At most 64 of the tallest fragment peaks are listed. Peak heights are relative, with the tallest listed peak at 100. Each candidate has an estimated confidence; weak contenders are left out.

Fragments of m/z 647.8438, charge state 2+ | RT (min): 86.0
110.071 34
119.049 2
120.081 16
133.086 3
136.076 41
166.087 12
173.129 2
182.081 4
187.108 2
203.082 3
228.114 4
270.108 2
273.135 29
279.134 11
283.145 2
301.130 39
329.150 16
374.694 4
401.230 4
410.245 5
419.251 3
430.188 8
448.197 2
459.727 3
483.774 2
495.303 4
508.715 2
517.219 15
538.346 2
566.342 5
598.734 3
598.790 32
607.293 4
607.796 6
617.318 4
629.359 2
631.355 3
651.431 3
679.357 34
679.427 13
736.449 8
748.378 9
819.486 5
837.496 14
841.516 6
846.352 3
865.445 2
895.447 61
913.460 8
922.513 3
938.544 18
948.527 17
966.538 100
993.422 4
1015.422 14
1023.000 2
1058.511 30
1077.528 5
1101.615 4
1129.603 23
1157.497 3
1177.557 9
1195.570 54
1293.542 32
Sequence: RPIQALGTEYF
Certainty: 0.99
Competing matches: nothing close
Modifications: none; Precursor error: +1.0 ppm; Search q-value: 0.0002; Source protein: IgGFc-binding protein (FCGBP, Q9Y6R7); Species: Homo sapiens; Precursor neutral mass: 1293.673 Da; Residues whose order the peaks leave open: R1-Q4
Ions assigned:
* 966.54 = b9
* 136.08 = Y immonium
* 1129.60 = b10
* 938.54 = a9
* 948.53 = b9-H2O
* 329.15 = y2
* 120.08 = F immonium
* 837.50 = b8
* 679.43 = b6
* 166.09 = y1
* 736.45 = b7
* 819.49 = b8-H2O
* 566.34 = b5
* 410.25 = b8-H2O²⁺
* 1101.62 = a10
* 495.30 = b4
* 651.43 = a6
* 419.25 = b8²⁺
* 483.77 = b9²⁺
* 538.35 = a5

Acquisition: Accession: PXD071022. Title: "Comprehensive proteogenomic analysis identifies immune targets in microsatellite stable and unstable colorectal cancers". Origin (species): Homo sapiens. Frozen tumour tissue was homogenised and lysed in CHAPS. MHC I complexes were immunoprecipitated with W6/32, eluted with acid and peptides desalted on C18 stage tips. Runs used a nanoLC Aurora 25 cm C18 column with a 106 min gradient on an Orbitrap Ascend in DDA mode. Experimental condition: material: primary tumor tissue (colon); clinical group: colorectal adenocarcinoma; extract: HLA class I peptides (W6/32 immunoprecipitation). No protease step here; the peptides were measured undigested. What were the spectra measured on? Orbitrap Ascend.